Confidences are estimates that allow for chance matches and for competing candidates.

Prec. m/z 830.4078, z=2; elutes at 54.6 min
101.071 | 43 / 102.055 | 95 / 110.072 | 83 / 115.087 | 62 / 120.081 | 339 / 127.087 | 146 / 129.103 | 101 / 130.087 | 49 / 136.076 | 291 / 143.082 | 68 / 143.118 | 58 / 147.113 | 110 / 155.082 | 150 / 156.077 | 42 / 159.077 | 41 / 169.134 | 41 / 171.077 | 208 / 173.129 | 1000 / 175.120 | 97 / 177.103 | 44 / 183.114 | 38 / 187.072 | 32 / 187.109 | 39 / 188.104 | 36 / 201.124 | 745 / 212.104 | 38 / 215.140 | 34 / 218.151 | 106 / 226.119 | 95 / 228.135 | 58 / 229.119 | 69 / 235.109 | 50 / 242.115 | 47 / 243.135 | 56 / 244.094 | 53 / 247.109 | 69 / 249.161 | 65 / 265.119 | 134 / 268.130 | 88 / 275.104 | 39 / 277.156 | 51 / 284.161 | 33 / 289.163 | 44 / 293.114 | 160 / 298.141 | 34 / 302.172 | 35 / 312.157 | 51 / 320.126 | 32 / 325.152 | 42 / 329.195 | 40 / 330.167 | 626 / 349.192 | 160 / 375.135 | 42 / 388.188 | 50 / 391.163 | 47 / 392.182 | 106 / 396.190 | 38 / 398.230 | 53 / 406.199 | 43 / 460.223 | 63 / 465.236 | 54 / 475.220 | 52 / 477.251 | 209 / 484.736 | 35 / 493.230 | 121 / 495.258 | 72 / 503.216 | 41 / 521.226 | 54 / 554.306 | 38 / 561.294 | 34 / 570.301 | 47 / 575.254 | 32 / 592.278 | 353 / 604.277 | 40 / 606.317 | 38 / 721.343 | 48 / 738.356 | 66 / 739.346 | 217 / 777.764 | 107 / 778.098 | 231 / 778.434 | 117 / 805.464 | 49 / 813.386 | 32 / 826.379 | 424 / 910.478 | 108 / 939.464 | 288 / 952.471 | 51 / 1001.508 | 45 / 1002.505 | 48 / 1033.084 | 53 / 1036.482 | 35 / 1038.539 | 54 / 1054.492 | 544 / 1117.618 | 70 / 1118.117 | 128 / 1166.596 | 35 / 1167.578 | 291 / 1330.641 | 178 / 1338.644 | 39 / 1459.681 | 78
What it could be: {"SLEYLDLSFN(+0.98)QMAK": "probable, 95%"}
Mods: deamidation on N10
Precursor error: +9.0 ppm
Cleavages seen: 12 of 13
From protein: Lumican (LUM, A0A8C8WNA7)
Position in protein: 186-199
Measured neutral mass: 1658.801 Da
Order taken from the database: S1-L2
Fragment matches: [(173.13, "a2"), (201.12, "b2"), (330.17, "b3"), (1054.49, "y9"), (826.38, "y7"), (592.28, "y5"), (120.08, "Imm-F"), (136.08, "Imm-Y"), (1167.58, "y10"), (939.46, "y8"), (739.35, "y6"), (477.25, "y4"), (1330.64, "y11"), (293.11, "int. EY"), (349.19, "y3"), (265.12, "int. EY-CO"), (493.23, "b4"), (147.11, "y1"), (392.18, "int. YLD"), (218.15, "y2"), (129.10, "y1-H2O"), (102.06, "Imm-E"), (1459.68, "y12"), (229.12, "int. LD"), (249.16, "int. YL-CO"), (460.22, "y4-NH3"), (243.14, "int. LE"), (521.23, "int. EYLD"), (465.24, "a4"), (244.09, "int. N(+0.98)Q"), (475.22, "b4-H2O"), (277.16, "int. YL"), (312.16, "b3-H2O"), (235.11, "int. SF"), (388.19, "int. LEY-H2O"), (130.09, "y1-NH3"), (721.34, "b6"), (391.16, "int. FN(+0.98)Q"), (101.07, "Imm-Q"), (406.20, "int. LEY"), (375.14, "int. N(+0.98)QM"), (275.10, "int. EY-H2O"), (606.32, "b5"), (183.11, "b2-H2O"), (1036.48, "y9-H2O"), (302.17, "a3"), (215.14, "int. LE-CO"), (575.25, "y5-NH3")]

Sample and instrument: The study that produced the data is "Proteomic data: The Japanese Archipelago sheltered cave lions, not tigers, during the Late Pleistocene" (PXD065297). Experimental condition: organism: Panthera leo; material: bone; setting: modern museum specimen; extract: ammonium bicarbonate extraction, trypsin digestion. The protein sample was treated with trypsin for digestion. Run on Orbitrap Exploris 480, fragmented with HCD.